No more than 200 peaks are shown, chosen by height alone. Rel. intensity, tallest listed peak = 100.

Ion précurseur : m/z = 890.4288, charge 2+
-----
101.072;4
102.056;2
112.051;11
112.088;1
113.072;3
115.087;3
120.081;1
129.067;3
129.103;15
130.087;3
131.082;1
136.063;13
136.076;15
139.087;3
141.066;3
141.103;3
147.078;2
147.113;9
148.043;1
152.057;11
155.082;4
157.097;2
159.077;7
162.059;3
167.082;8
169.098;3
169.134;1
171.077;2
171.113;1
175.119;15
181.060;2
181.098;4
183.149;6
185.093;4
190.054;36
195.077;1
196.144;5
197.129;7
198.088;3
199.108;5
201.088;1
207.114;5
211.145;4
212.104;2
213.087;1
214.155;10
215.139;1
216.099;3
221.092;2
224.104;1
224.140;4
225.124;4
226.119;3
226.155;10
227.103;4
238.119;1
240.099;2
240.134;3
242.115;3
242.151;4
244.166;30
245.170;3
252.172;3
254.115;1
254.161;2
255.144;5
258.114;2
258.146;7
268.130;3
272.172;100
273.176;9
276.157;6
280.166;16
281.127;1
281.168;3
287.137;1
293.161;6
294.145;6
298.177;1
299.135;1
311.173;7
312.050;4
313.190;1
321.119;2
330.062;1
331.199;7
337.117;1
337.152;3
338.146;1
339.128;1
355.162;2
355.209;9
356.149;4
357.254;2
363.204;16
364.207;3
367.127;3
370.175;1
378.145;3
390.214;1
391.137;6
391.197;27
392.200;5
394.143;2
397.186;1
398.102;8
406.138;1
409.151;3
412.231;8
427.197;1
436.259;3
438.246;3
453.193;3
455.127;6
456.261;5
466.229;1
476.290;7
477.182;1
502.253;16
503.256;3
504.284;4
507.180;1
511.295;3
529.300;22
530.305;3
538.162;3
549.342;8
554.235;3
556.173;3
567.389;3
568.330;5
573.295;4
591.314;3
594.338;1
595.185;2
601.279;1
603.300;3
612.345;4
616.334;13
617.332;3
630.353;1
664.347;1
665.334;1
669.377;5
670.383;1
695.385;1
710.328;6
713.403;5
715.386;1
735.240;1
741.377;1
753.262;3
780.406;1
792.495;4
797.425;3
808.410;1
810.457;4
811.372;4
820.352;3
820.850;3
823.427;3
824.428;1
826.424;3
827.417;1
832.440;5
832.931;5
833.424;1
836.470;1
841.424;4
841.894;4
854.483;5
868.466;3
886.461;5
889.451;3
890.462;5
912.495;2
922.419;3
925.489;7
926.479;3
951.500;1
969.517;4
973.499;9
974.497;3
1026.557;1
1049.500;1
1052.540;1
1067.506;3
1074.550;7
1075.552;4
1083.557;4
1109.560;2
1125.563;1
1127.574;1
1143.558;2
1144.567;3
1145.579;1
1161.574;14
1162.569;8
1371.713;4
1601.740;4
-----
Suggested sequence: QIS[+79.9663]PLSTSGNVSPTSPK
Certainty: 0.99
Could also be: n/a
PTMs: phosphorylation on S3
Chemical formula: C72H123N20O30P
Precursor error: -1.2 ppm
Intensity explained: 26%
Bond coverage: 11 of 16
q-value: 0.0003
From protein: FYVE-type domain-containing protein (NCU08974, Q7S2Z5)
Position in protein: 64-80
Organism: Neurospora crassa
Order not shown by the fragments: Q1-I2, P4-L5, G9-V11, P13-T14
Fragment assignments: a1 (101.072); y1-H2O (129.103); y1-NH3 (130.087); y1 (147.113); a2 (214.155); b2-H2O (224.140); b2-NH3 (225.124); y2-H2O (226.155); b2 (242.151); y2 (244.166); y2 M+1 (245.170); PLS-H2O internal (280.166); PLS-H2O internal M+1 (281.168); PLS internal (298.177); b3-H3PO4 (311.173); y3-H2O (313.190); y3 (331.199); IS[+79.9663]P internal (378.145); b3-H2O (391.137); b3 (409.151); y5-H2O (511.295); y5 (529.300); y5 M+1 (530.305); b5-H2O (601.279); y6 (616.334); y6 M+1 (617.332); y9-H2O (868.466); y9 (886.461); y10 (973.499); y10 M+1 (974.497); y11 (1074.550); y11 M+1 (1075.552); y12-H2O (1143.558); y12-NH3 (1144.567); y12-NH3 M+1 (1145.579); y12 (1161.574); y12 M+1 (1162.569); y14 (1371.713)

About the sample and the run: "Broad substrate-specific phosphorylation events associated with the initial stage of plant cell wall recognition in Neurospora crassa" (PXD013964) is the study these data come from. The origin of the sample is Neurospora crassa. Enzyme: trypsin. Run on Q Exactive.